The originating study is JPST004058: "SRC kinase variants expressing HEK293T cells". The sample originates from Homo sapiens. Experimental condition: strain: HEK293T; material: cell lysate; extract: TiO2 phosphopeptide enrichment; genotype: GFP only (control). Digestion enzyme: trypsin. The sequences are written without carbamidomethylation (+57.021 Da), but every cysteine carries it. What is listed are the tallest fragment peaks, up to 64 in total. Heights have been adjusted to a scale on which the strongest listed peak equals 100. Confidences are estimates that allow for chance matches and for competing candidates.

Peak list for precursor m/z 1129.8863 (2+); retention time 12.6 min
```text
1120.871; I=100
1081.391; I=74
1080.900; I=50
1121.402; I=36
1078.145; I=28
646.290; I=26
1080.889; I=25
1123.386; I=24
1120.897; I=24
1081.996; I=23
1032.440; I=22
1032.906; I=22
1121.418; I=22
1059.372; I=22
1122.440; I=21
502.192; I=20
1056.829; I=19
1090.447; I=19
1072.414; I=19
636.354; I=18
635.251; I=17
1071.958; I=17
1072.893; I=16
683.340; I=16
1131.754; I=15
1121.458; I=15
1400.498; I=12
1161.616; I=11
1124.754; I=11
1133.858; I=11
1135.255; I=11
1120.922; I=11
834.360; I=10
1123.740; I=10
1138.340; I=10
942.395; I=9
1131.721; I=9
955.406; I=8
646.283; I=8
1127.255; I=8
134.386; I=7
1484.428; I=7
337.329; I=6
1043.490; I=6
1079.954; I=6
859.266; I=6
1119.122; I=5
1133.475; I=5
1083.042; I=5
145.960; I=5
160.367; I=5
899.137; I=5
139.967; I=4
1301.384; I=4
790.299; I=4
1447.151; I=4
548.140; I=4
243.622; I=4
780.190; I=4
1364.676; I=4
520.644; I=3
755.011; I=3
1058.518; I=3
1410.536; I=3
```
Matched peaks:
y5	635.25
y7 +GS(ph)	859.27
y12	1484.43
b5	646.29
b9	1090.45
b11 +T(ph)E	1400.50
b17²⁺	1056.83
b9-H2O	1072.41
precursor-H3PO4²⁺	1080.89
precursor-H2O²⁺	1120.87
Top hit: EEQMKEGEET(ph)EGS(ph)EEDDK
ID confidence: 90%
Modified residues: phosphorylation on T10 and phosphorylation on S13; Formula: C81H129N21O48P2S; Calculated mass: 2257.7495 Da; Explained intensity: 26%; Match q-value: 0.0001; Source protein: Nuclear autoantigenic sperm protein (NASP, P49321); Residues: 468-485; Residues the ladder does not order: E1-K5, G7-E9, T10-E11, G12-S13, E14-D17